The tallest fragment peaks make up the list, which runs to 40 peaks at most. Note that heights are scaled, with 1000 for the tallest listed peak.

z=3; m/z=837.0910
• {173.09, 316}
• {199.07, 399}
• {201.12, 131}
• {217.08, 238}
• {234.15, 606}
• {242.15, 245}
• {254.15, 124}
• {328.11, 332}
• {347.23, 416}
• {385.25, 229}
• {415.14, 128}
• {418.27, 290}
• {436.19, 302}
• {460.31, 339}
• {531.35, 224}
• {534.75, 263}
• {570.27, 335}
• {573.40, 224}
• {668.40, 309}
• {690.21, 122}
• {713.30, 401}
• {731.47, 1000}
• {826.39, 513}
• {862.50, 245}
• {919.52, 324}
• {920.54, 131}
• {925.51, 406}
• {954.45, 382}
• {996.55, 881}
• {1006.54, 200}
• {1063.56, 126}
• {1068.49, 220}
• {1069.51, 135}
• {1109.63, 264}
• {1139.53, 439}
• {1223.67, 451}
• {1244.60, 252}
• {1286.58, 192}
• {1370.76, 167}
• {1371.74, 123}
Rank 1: [Delta:H(2)C(2)]-SNAHYNLQNAFNLAEQHLGLTK
Estimated probability: 0.70
Other contenders: none
Measured neutral mass: 2508.251 Da
Explained peaks:
y4-NH3(2+) 201.12
int LQ 242.15
int LGLT 385.25
y4 418.27
b4 436.19
y5 531.35
b9(2+) 534.75
b10(2+) 570.27
y6 668.40
b6 713.30
b7 826.39
y8 925.51
b8 954.45
y9 996.55
b9 1068.49
y10 1109.63
b10 1139.53
y11 1223.67
b11 1286.58
y12 1370.76

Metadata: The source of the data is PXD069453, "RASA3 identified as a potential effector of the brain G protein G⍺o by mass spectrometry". Sample organism: Mus musculus. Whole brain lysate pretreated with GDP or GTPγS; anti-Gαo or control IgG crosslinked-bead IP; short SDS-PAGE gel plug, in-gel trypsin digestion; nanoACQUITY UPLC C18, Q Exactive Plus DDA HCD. Experimental condition: material: whole brain lysate immunoprecipitate; treatment: control IgG IP; extract: gel plug in-gel tryptic digest. The proteins underwent trypsin digestion. Analysis was carried out on Q Exactive Plus.